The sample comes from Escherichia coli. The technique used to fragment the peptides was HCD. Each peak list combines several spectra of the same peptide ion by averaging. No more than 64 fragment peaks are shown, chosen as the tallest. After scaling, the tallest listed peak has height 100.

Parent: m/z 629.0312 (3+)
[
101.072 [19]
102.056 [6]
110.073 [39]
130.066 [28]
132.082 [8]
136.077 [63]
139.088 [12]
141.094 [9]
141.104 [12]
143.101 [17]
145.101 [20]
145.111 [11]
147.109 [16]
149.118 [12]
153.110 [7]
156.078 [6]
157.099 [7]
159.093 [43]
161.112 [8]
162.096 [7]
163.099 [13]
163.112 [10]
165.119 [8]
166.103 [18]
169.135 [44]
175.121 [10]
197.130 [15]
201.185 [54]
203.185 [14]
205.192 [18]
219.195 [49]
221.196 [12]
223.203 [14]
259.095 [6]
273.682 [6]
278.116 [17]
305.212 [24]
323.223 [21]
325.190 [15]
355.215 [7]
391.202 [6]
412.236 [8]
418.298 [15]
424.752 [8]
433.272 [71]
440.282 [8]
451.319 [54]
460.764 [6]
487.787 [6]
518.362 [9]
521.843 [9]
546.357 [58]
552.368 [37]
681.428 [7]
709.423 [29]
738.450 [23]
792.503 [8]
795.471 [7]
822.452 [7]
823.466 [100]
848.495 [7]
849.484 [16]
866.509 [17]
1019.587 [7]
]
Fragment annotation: 451.319 is y1 +K[iTRAQ8plex], 552.368 is y2 +T, 738.450 is y3 +W, 866.509 is y4 +Q, 433.272 is b1 +[iTRAQ8plex]-Q, 546.357 is b2 +L, 709.423 is b3 +Y, 823.466 is b4 +N, 1019.587 is b6 +PV, 848.495 is y4-H2O, 849.484 is y4-NH3, 424.752 is y4-H2O^2, 518.362 is a2, 681.428 is a3, 795.471 is a4, 169.135 is internal PV-CO, 197.130 is internal PV, 278.116 is internal YN, 325.190 is internal PVQ, 391.202 is internal LYN, 101.072 is imm. Q, 136.077 is imm. Y, 159.093 is imm. W, 305.212 is whole tag
Peptide: [iTRAQ8plex]-QLYNPVQWTK[iTRAQ8plex], 99%
Bond coverage: 8 of 9